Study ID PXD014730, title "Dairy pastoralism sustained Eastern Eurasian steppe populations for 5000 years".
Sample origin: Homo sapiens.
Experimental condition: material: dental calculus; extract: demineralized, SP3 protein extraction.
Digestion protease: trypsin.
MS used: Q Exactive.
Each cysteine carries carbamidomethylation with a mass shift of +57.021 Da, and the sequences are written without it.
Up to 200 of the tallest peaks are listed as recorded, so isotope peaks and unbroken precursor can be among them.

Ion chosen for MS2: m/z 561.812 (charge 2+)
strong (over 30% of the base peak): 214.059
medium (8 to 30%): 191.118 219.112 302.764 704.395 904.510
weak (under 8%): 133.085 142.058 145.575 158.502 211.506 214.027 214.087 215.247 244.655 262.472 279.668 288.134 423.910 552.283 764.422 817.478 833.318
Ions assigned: 704.395 = y6, 817.478 = y7 +L, 904.510 = y8 +S, 219.112 = b2 +AF, 288.134 = b3-H2O, 191.118 = a2
Proposed peptide: AFSLTSDLIR (prob. 90%)
Modifications: none; Chemical formula: C50H83N13O16; Intensity explained: 36%; Bonds covered: 3 of 9; Neutral mass: 1121.609 Da; Order taken from the database: A1-F2, T5-R10